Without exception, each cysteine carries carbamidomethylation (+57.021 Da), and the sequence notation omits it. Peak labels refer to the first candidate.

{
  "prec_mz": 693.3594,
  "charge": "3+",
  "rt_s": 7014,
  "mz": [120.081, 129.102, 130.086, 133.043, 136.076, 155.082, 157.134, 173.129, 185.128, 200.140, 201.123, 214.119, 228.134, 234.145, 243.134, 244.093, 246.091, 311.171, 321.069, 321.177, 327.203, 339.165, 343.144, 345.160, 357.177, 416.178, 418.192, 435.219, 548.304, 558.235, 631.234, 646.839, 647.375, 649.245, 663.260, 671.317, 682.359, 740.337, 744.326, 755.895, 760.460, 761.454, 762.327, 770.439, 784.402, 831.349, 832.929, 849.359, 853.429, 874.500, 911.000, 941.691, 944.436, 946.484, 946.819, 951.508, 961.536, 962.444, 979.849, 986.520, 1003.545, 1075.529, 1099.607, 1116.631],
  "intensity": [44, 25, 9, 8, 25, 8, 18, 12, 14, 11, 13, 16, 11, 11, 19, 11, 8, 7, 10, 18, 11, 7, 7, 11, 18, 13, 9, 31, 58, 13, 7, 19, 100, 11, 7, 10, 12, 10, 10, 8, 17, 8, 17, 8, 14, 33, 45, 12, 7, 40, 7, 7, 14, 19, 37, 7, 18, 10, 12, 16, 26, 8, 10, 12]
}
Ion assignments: 234.15: y2 +SK | 321.18: y3 +S | 435.22: y4 +N | 548.30: y5 +L | 647.38: y6 +V | 760.46: y7 +I | 874.50: y8 +N | 1003.55: y9 +E | 1116.63: y10 +L | 201.12: b2 +VT | 649.25: b5 +QCC | 762.33: b6 +L | 849.36: b7 +S | 962.44: b8 +I | 1075.53: b9 +L | 129.10: y1-H2O | 130.09: y1-NH3 | 418.19: y4-NH3 | 986.52: y9-NH3 | 1099.61: y10-NH3 | 311.17: b3-H2O | 631.23: b5-H2O | 831.35: b7-H2O | 944.44: b8-H2O | 173.13: a2 | 200.14: int. NI-CO | 228.13: int. NI | 243.13: int. LE | 244.09: int. EN | 321.07: int. CC | 327.20: int. NIV | 339.17: int. LEN-H2O | 357.18: int. LEN | 133.04: imm C(cam)
Best candidate: VTQCCLSILENIVLNSSK, 99%
Mods: only the fixed ones | Formula: C87H152N24O30S2 | Calculated monoisotopic mass: 2077.0548 Da | Intensity explained: 59% | Bonds covered: 13 of 17 | Organism: Trichoplusia ni

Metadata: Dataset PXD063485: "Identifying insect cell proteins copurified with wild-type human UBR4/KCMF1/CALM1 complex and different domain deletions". Organism: Trichoplusia ni. Sample conditions: strain: High Five cells; material: purified recombinant human UBR4/KCMF1/CALM1 complex with copurified insect proteins; extract: HisTrap affinity and size-exclusion purification. The sample was digested using trypsin. These are HCD spectra acquired on Orbitrap Exploris 480.